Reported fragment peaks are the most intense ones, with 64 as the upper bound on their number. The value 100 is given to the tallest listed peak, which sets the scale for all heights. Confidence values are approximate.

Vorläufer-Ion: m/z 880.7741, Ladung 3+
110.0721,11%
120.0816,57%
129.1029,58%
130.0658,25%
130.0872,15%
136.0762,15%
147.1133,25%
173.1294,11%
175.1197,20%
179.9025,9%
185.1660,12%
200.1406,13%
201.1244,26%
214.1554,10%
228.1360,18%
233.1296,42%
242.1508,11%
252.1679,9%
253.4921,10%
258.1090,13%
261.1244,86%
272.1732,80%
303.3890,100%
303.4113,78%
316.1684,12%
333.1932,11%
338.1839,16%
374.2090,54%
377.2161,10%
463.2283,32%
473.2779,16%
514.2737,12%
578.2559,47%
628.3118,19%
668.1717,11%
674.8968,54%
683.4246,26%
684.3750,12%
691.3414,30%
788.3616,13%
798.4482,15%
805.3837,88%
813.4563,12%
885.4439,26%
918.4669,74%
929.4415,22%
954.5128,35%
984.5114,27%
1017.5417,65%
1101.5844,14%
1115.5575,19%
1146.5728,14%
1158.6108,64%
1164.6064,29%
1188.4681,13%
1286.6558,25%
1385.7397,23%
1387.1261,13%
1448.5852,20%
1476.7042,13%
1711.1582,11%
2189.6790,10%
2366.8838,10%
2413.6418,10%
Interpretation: KVLENTQGFFSDQEVLNLDSSNR - 0.90
Modified residues: none | Chemical formula: C113H178N32O41 | Calculated mass: 2639.2827 Da | Error: +6.7 ppm | Bond coverage: 10 of 22 | From protein: V-type proton ATPase subunit a (Vha100-2, Q9VE75) | Protein positions: 131-153 | Measured neutral mass: 2639.300 Da | Order taken from the database: K1-Q7, G8-F9, S11-Q13, E14-V15, S20-N22
Assigned peaks:
- y7, 805.3837
- y8, 918.4669
- b9, 1017.5417
- Imm-F, 120.0816
- y5, 578.2559
- y4, 463.2283
- y6, 691.3414
- b10, 1164.6064
- y1, 175.1197
- y10, 1146.5728
- y13, 1476.7042
- y7-NH3, 788.3616
- b7, 813.4563

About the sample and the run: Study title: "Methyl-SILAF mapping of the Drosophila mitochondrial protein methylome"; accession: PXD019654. The sample is from Drosophila melanogaster. Protease used: trypsin. Method used for fragmentation: HCD.